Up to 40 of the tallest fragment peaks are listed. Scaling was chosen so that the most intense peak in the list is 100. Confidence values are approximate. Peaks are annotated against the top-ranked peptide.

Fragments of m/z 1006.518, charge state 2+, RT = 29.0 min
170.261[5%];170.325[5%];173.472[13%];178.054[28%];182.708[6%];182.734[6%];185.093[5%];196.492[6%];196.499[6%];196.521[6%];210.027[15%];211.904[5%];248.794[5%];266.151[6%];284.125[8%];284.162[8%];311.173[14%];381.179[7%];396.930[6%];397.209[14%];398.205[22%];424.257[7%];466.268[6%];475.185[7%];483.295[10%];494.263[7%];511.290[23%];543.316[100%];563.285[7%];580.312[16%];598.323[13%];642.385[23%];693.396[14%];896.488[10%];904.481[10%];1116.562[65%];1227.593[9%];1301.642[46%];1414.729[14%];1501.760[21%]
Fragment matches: 543.316: y5 | 642.385: y6 | 904.481: y8 | 1116.562: y10 | 1301.642: y12 | 1414.729: y13 | 1501.760: y14 | 185.093: b2 | 284.162: b3 | 398.205: b4 | 511.290: b5 | 598.323: b6 | 896.488: b9 | 1227.593: y11-NH3 | 266.151: b3-H2O | 381.179: b4-NH3 | 494.263: b5-NH3 | 580.312: b6-H2O | 693.396: b7-H2O | 483.295: a5 | 284.125: internal PGE | 311.173: internal PVN | 397.209: internal PGEI | 424.257: internal PVNL | 475.185: internal PDFD
Putative IDs: {"SPVNLSIGQPDFDVPGEIK": 0.99}
Modified residues: none
Elemental formula: C90H142N22O30
Calculated mass: 2011.0262 Da
Backbone bonds with an ion: 10 of 18
Measured neutral mass: 2011.021 Da
Order not shown by the fragments: S1-P2, G8-Q9, P10-D11, F12-D13, P15-K19

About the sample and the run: Origin (species): Candidatus Kuenenia stuttgartensis. Sample details: run type: fraction series; strain: CSTR1; material: cell extract; extract: size exclusion fraction F17 (0.5 mL); fraction: F17. Peptides were generated by digestion with trypsin. Instrument: Orbitrap Fusion; fragmentation: HCD.